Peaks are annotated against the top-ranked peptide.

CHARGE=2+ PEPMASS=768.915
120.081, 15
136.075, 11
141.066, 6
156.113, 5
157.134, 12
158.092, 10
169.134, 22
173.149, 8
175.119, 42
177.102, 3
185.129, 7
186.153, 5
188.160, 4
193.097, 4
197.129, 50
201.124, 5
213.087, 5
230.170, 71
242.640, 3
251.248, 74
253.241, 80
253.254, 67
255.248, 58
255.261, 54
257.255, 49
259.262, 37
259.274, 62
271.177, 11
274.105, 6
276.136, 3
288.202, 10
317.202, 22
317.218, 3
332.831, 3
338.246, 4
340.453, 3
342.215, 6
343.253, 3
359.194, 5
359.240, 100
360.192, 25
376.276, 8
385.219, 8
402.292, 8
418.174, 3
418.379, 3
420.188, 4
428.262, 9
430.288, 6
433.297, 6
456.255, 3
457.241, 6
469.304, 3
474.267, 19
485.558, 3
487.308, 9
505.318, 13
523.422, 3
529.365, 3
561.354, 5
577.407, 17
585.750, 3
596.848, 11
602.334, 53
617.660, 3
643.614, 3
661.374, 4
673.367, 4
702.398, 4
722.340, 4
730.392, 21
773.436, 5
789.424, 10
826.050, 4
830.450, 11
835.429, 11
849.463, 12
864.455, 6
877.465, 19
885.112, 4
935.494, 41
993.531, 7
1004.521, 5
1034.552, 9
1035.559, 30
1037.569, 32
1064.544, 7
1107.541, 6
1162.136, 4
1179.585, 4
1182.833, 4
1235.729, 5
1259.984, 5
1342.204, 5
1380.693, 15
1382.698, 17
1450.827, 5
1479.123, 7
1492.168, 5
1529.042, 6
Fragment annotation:
175.119  y1
288.202  y2
359.240  y3
474.267  y4
864.455  y8
935.494  y9
1107.541  y11
317.202  b1
430.288  b2
487.308  b3
602.334  b4
673.367  b5
730.392  b6
877.465  b7
158.092  y1-NH3
271.177  y2-NH3
342.215  y3-NH3
456.255  y4-H2O
457.241  y4-NH3
789.424  y7-H2O
402.292  a2
702.398  a6
849.463  a7
274.105  int SN(+0.98)A
276.136  int AGF
120.081  immonium F
230.170  intact tag
Best candidate: (+229.16)-SLGN(+0.98)AGFVSN(+0.98)AIR, 0.99
Modifications: a TMT 6/10/11-plex tag on the N-terminus, deamidation on N4 and deamidation on N10
Elemental formula: C64[13C]4H110N17[15N]O22
Monoisotopic mass: 1535.8147 Da
Intensity explained: 34%
Backbone bonds with an ion: 11 of 12
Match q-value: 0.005
Observed mass: 1535.815 Da
Residues whose order the peaks leave open: V8-S9

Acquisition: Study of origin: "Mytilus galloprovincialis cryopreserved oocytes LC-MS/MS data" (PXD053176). Derived from Mytilus galloprovincialis. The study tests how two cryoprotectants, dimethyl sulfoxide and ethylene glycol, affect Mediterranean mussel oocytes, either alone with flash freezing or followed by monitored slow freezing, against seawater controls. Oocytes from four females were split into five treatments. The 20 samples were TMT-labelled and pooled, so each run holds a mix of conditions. The sample: material: oocytes; multiplexed conditions: seawater control, DMSO 1.5 M, ethylene glycol 1.5 M, each cryoprotectant with flash freezing or monitored slow freezing; fraction: 3. Cleavage enzyme: trypsin. Which instrument? LTQ Orbitrap Elite.